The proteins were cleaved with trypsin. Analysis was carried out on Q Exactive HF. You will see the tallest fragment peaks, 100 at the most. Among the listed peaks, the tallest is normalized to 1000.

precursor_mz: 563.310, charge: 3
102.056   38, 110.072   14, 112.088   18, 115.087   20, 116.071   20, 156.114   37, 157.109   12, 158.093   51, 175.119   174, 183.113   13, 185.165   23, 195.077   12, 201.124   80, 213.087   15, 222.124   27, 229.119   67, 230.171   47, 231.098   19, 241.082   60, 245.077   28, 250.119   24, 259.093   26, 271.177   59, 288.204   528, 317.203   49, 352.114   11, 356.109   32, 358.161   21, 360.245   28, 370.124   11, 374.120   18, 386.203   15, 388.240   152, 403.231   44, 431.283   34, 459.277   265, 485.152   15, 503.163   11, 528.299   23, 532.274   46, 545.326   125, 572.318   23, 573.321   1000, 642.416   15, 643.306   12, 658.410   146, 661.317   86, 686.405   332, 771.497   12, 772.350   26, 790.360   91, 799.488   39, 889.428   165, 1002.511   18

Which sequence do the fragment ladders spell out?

The 3+ precursor ion, m/z 563.310, has neutral mass 1686.908 Da.

With water plus a proton (19.018) as the starting point, the y ladder from the C-terminus reads:
y1 175.119: +156.101 = R
y2 288.204: +113.085 = L/I
y3 403.231: +115.027 = D
y4 532.274: +129.043 = E
y5 661.317: +129.043 = E
y6 790.360: +129.043 = E
y7 889.428: +99.068 = V
y8 1002.511: +113.083 = L/I
Between the last y ion and the whole peptide (MH+): 685.40 = a gap, left open

Stepping through the b ions from the N-terminus, beginning from a proton (1.007):
b1 317.203: +316.196 = S with the terminal +229.16
b2 388.240: +71.037 = A
b3 459.277: +71.037 = A
b4 573.321: +114.044 = N
b5 686.405: +113.084 = L/I
b6 799.488: +113.083 = L/I

Matched to (tmt)-SAANLIVEEEDLR, 1686.899 Da calc. The steps do not tell L from I, so the letters chosen there are not shown by the ladders.

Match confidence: 0.99
Peak identities: y1 +R 175.119, y2 +L 288.204, y3 +D 403.231, y4 +E 532.274, y5 +E 661.317, y6 +E 790.360, y7 +V 889.428, y8 +I 1002.511, b1 +(tmt)-S 317.203, b2 +A 388.240, b3 +A 459.277, b4 +N 573.321, b5 +L 686.405, b6 +I 799.488, y1-H2O 157.109, y1-NH3 158.093, y2-NH3 271.177, y3-NH3 386.203, y5-H2O 643.306, y6-H2O 772.350, a2 360.245, a3 431.283, a4 545.326, a5 658.410, a6 771.497, internal-VE-CO 201.124, internal-VE 229.119, internal-EE-CO 231.098, internal-EE-H2O 241.082, internal-ED 245.077, internal-EE 259.093, internal-EED-H2O 356.109, internal-VEE 358.161, internal-EED 374.120, internal-EEED 503.163, imm E 102.056, imm R-NH3 112.088, intact tag 230.171